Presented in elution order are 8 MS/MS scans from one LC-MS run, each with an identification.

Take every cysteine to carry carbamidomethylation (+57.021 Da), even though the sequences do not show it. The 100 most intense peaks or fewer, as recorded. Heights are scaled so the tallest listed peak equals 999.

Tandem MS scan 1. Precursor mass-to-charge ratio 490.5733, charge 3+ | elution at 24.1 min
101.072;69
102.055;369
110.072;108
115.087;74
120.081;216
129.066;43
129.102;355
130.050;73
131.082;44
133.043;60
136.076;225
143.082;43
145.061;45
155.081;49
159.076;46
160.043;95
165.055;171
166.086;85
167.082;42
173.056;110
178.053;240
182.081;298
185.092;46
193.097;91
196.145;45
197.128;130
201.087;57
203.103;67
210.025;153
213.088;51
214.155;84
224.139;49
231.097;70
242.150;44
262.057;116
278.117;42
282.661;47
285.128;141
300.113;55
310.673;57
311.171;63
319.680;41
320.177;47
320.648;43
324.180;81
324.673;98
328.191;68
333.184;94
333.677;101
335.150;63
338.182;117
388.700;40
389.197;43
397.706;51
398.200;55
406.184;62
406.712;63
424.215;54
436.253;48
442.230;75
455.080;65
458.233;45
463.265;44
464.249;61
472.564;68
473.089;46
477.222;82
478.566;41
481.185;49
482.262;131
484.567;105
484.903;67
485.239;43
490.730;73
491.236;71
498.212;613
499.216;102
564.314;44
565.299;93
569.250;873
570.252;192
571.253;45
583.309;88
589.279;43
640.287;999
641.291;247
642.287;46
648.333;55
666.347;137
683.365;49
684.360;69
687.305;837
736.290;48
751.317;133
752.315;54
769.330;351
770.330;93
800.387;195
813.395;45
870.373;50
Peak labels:
- 182.081: y1 +Y
- 338.182: y2 +R
- 498.212: y3 +C
- 569.250: y4 +A
- 285.128: y4^2
- 640.287: y5 +A
- 320.648: y5^2
- 769.330: y6 +E
- 870.373: y7 +T
- 242.150: b2 +QL
- 481.185: y3-17
- 751.317: y6-18
- 224.139: b2-18
- 482.262: b4-17
- 583.309: b5-17
- 683.365: b6-18
- 684.360: b6-17
- 813.395: b7-17
- 406.712: b7-18^2
- 442.230: b8-18^2
- 101.072: a1
- 214.155: a2
- 484.567: precursor-18^3
- 115.087: int AA-28
- 143.082: int AA
- 185.092: int TT-18
- 201.087: int EA
- 203.103: int TT
- 213.088: int ET-18
- 231.097: int ET
- 102.055: Imm-E
- 133.043: Imm-C(cam)
- 136.076: Imm-Y
- 484.903: precursor-18^3 M+1
- 485.239: precursor-18^3 M+2
- 499.216: y3 M+1
- 570.252: y4 M+1
- 571.253: y4 M+2
- 641.291: y5 M+1
- 752.315: y6-18 M+1
- 770.330: y6 M+1
Putative peptide: QLKETTEAACRY (99%)
Calculated monoisotopic mass: 1468.6980 Da
Matched intensity: 54%
Order not shown by the fragments: Q1-L2, K3-T5

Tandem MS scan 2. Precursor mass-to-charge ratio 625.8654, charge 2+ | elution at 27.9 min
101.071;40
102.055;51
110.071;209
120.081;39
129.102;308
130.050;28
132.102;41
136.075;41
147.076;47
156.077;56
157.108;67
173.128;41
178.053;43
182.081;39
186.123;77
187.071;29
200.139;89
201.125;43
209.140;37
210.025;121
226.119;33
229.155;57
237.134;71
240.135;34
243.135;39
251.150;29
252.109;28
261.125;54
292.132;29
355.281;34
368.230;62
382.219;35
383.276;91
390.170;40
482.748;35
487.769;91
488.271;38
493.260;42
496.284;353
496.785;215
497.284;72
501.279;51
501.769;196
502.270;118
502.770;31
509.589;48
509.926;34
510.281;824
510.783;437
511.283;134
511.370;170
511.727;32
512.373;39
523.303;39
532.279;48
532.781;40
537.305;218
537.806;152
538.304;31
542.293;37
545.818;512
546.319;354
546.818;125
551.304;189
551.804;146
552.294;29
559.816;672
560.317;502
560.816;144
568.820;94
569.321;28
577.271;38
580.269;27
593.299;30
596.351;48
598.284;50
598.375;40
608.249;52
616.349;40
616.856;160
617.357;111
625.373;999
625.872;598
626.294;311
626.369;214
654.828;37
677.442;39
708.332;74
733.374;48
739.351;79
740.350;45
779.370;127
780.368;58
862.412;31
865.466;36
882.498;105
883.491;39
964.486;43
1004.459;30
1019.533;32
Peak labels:
- 132.102: y1 +L
- 368.230: y3 +HV
- 739.351: y6 +PCN
- 383.276: b3 +RII
- 511.370: b4 +K
- 882.498: b7 +PCN
- 510.281: b8^2 +H
- 559.816: b9^2 +V
- 865.466: b7-17
- 501.279: b8-18^2
- 501.769: b8-17^2
- 551.304: b9-17^2
- 355.281: a3
- 616.856: precursor-17^2
- 209.140: int HV-28
- 237.134: int HV
- 252.109: int NH
- 110.071: Imm-H
- 502.270: b8-17^2 M+1
- 502.770: b8-17^2 M+2
- 510.783: b8^2 M+1
- 511.283: b8^2 M+2
- 512.373: b4 M+1
- 551.804: b9-17^2 M+1
- 560.317: b9^2 M+1
- 560.816: b9^2 M+2
- 617.357: precursor-17^2 M+1
- 740.350: y6 M+1
Putative peptide: RIIKPCNHVL at M+1 (99%)
Calculated monoisotopic mass: 1248.7125 Da
Matched intensity: 40%
Order not shown by the fragments: R1-I3, P5-N7

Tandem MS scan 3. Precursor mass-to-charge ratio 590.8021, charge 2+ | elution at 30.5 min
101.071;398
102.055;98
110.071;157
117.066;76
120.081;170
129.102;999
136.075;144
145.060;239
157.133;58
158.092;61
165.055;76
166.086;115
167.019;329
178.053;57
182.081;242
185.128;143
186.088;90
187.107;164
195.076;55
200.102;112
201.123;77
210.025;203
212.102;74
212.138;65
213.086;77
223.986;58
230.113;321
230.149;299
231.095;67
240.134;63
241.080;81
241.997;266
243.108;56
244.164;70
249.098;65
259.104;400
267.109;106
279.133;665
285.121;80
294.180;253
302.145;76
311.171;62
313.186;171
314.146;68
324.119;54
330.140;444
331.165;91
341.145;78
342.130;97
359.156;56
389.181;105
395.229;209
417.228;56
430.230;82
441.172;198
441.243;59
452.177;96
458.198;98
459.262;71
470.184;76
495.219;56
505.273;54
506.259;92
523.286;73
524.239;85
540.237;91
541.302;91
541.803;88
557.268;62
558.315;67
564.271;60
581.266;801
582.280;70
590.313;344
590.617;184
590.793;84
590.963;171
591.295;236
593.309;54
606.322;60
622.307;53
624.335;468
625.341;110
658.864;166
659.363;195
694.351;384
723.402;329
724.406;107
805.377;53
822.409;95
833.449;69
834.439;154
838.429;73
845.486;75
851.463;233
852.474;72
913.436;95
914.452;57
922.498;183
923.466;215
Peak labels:
- 166.086: y1 +F
- 294.180: y2 +K
- 395.229: y3 +T
- 523.286: y4 +Q
- 624.335: y5 +T
- 723.402: y6 +V
- 851.463: y7 +Q
- 922.498: y8 +A
- 145.060: b2 +SG
- 259.104: b3 +N
- 330.140: b4 +A
- 458.198: b5 +Q
- 557.268: b6 +V
- 505.273: y4-18
- 506.259: y4-17
- 606.322: y5-18
- 833.449: y7-18
- 834.439: y7-17
- 417.228: y7-18^2
- 441.172: b5-17
- 540.237: b6-17
- 117.066: a2
- 302.145: a4
- 243.108: int GNA
- 314.146: int NAQ
- 430.230: int VTQT
- 101.071: Imm-Q
- 120.081: Imm-F
- 625.341: y5 M+1
- 724.406: y6 M+1
Putative peptide: SGNAQVTQTKF (99%)
Calculated monoisotopic mass: 1179.5884 Da
Matched intensity: 33%
Order not shown by the fragments: S1-G2

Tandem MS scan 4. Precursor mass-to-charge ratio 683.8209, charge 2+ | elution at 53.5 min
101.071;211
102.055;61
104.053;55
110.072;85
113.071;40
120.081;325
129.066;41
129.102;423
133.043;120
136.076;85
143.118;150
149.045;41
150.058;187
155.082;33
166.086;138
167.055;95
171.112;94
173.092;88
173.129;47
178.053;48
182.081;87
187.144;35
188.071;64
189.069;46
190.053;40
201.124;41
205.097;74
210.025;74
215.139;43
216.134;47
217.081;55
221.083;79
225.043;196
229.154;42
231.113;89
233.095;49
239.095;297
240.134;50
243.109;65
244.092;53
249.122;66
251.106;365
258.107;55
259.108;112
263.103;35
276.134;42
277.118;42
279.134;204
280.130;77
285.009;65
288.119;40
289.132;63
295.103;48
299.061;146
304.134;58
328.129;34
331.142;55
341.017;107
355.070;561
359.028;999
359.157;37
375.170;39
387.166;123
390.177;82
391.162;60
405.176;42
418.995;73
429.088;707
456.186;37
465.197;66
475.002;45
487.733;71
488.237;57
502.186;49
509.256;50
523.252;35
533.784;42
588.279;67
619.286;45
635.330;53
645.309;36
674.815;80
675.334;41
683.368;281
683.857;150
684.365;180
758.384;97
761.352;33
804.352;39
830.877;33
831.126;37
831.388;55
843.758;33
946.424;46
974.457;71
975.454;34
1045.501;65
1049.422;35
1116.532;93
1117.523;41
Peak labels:
- 150.058: y1 +M
- 251.106: y2 +T
- 171.112: b2 +GL
- 331.142: b3 +C
- 588.279: b5 +KE
- 758.384: b7 +GI
- 974.457: b9 +TD
- 487.733: b9^2
- 1045.501: b10 +A
- 523.252: b10^2
- 1116.532: b11 +A
- 233.095: y2-18
- 304.134: y3-18
- 375.170: y4-18
- 761.352: y8-18
- 143.118: a2
- 674.815: precursor-18^2
- 102.055: Imm-E
- 104.053: Imm-M
- 133.043: Imm-C(cam)
- 488.237: b9^2 M+1
- 975.454: b9 M+1
Putative peptide: GLCKEGITDAATM (99%)
Calculated monoisotopic mass: 1365.6268 Da
Matched intensity: 19%
Order not shown by the fragments: G1-L2, K4-E5, G6-I7, T8-D9

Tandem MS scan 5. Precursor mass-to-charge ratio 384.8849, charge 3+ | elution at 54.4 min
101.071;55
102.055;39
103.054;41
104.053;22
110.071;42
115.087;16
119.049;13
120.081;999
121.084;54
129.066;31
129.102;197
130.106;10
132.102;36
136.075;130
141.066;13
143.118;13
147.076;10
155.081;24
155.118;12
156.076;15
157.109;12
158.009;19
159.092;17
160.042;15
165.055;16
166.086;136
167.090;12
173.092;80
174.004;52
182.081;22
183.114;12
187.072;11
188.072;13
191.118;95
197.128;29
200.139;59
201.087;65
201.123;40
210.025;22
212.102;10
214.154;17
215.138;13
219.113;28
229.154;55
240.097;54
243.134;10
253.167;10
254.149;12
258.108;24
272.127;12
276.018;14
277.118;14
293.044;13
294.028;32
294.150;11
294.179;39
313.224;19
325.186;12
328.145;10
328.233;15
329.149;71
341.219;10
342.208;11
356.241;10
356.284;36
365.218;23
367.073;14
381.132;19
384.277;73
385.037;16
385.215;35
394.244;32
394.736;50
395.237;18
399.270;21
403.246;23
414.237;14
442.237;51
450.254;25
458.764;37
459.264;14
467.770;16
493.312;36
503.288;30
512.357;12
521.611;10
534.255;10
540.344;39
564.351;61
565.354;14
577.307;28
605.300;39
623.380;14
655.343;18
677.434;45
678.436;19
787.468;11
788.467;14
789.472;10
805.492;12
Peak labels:
- 166.086: y1 +F
- 294.179: y2 +K
- 365.218: y3 +A
- 183.114: y3^2
- 493.312: y4 +K
- 564.351: y5 +A
- 677.434: y6 +I
- 805.492: y7 +Q
- 403.246: y7^2
- 467.770: y8^2 +E
- 503.288: y9^2 +A
- 219.113: b2 +FA
- 788.467: y7-17
- 394.736: y7-17^2
- 458.764: y8-18^2
- 191.118: a2
- 173.092: int AE-28
- 200.139: int AK
- 201.087: int AE
- 240.097: int EQ-18
- 258.108: int EQ
- 313.224: int IAK
- 328.233: int KAK
- 399.270: int AKAK
- 101.071: Imm-Q
- 102.055: Imm-E
- 120.081: Imm-F
- 121.084: Imm-F M+1
- 167.090: y1 M+1
- 395.237: y7-17^2 M+1
- 459.264: y8-18^2 M+1
- 565.354: y5 M+1
- 678.436: y6 M+1
- 789.472: y7-17 M+1
Putative peptide: FAEQIAKAKF (99%)
Calculated monoisotopic mass: 1151.6339 Da
Matched intensity: 56%
Order not shown by the fragments: none

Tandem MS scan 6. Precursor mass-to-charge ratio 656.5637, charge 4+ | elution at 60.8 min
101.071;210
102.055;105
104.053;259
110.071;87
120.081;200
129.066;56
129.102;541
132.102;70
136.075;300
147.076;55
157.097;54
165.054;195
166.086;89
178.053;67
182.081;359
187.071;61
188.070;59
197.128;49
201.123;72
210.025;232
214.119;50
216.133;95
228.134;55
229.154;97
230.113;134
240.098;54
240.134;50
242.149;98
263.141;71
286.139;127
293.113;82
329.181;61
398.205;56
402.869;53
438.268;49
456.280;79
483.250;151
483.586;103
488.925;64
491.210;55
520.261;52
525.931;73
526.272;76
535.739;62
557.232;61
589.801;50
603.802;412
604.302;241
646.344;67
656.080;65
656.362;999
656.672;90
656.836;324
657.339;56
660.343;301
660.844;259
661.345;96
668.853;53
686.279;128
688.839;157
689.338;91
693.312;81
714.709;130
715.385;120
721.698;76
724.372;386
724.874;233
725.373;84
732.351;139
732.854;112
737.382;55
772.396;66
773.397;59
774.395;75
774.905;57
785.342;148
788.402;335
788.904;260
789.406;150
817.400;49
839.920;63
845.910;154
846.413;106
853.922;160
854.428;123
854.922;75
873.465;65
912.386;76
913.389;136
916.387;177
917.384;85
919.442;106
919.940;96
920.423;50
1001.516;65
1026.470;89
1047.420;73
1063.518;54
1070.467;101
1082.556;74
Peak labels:
- 182.081: y1 +Y
- 557.232: y4 +CSK
- 686.279: y5 +E
- 785.342: y6 +V
- 916.387: y7 +M
- 1047.420: y8 +M
- 603.802: b11^2
- 402.869: b11^3
- 660.343: b12^2 +L
- 724.372: b13^2 +Q
- 483.250: b13^3
- 788.402: b14^2 +Q
- 525.931: b14^3
- 853.922: b15^2 +M
- 919.442: b16^2 +M
- 147.076: y2-17^2
- 120.081: b2-17^2
- 101.071: Imm-Q
- 102.055: Imm-E
- 104.053: Imm-M
- 110.071: Imm-H
- 136.075: Imm-Y
- 483.586: b13^3 M+1
- 604.302: b11^2 M+1
- 660.844: b12^2 M+1
- 661.345: b12^2 M+2
- 724.874: b13^2 M+1
- 725.373: b13^2 M+2
- 788.904: b14^2 M+1
- 789.406: b14^2 M+2
- 854.428: b15^2 M+1
- 854.922: b15^2 M+2
- 917.384: y7 M+1
- 919.940: b16^2 M+1
Putative peptide: VREPSRHSAGELQQMMVECSKY at M+1 (90%)
Calculated monoisotopic mass: 2621.2149 Da
Matched intensity: 46%
Order not shown by the fragments: V1-E11, C19-K21

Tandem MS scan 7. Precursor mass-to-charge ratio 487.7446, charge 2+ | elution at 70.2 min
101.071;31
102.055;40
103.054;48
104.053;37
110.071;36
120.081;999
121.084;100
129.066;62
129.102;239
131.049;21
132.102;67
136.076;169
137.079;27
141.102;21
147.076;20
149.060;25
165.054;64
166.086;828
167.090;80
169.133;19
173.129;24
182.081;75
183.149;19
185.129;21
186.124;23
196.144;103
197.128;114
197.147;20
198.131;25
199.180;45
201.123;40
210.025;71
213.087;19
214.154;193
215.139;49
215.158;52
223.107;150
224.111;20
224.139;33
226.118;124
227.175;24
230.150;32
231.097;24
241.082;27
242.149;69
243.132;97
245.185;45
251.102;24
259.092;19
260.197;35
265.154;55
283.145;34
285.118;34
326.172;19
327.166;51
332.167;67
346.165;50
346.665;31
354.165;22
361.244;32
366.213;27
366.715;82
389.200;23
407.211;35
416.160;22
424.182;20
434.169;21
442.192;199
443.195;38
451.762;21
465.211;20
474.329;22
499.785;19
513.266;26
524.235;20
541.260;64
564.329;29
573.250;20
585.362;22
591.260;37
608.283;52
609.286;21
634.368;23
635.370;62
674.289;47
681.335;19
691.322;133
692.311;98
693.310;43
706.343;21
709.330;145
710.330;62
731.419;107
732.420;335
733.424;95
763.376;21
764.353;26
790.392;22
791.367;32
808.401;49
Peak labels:
- 166.086: y1 +F
- 265.154: y2 +V
- 407.211: b3 +KFM
- 608.283: b5 +SN
- 709.330: b6 +T
- 808.401: b7 +V
- 389.200: b3-18
- 591.260: b5-17
- 691.322: b6-18
- 692.311: b6-17
- 346.165: b6-18^2
- 790.392: b7-18
- 791.367: b7-17
- 681.335: a6
- 434.169: int MSNT
- 104.053: Imm-M
- 120.081: Imm-F
- 121.084: Imm-F M+1
- 167.090: y1 M+1
- 346.665: b6-18^2 M+1
- 609.286: b5 M+1
- 693.310: b6-17 M+1
- 710.330: b6 M+1
Putative peptide: KFMSNTVF at M+1 (99%)
Calculated monoisotopic mass: 972.4739 Da
Matched intensity: 42%
Order not shown by the fragments: K1-M3, S4-N5

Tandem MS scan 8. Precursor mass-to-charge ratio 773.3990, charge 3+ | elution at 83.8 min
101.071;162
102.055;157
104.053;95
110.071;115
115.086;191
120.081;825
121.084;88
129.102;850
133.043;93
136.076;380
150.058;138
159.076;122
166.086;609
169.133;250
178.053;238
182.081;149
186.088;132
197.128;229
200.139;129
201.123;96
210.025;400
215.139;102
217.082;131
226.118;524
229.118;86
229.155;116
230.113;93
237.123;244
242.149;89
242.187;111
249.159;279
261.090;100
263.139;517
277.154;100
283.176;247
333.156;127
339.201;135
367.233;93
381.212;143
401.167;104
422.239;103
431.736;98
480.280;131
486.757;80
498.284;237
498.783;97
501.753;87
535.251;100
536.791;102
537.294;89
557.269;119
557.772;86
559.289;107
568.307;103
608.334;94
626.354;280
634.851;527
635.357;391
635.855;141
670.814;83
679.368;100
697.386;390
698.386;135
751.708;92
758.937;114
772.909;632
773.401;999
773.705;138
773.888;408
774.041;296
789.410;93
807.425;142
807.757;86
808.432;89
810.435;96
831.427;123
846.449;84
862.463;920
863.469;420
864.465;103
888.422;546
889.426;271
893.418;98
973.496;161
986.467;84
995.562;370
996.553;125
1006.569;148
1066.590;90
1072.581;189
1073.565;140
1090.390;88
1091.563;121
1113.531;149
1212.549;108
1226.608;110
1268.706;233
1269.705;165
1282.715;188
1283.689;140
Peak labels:
- 166.086: y1 +F
- 237.123: y2 +A
- 862.463: y8
- 431.736: y8^2
- 1091.563: y10 +TQ
- 242.187: b2 +LK
- 559.289: b5 +MAD
- 888.422: b9
- 1113.531: b11 +PQ
- 557.269: b11^2
- 1226.608: b12 +L
- 973.496: y9-17
- 486.757: y9-18^2
- 1073.565: y10-18
- 283.176: int PGK
- 339.201: int PQL
- 568.307: int PQLTQ
- 626.354: int PGKLTE
- 101.071: Imm-Q
- 102.055: Imm-E
- 104.053: Imm-M
- 120.081: Imm-F
- 121.084: Imm-F M+1
- 557.772: b11^2 M+1
- 863.469: y8 M+1
- 889.426: b9 M+1
Putative peptide: LKMADSGGQPQLTQPGKLTEAF at M+1 (90%)
Calculated monoisotopic mass: 2316.1784 Da
Matched intensity: 31%
Order not shown by the fragments: L1-K2, M3-D5, S6-Q9, P10-Q11, T13-Q14, P15-E20

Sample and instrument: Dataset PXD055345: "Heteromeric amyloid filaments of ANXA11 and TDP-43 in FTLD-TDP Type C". The origin of the sample is Homo sapiens. Sample conditions: material: prefrontal cortex, sarkosyl-insoluble filament extract; clinical group: FTLD-TDP type C; extract: sarkosyl-insoluble, chymotrypsin digest; fraction: 1. The enzyme used for digestion was chymotrypsin. Data were collected with HCD fragmentation on Q Exactive Plus.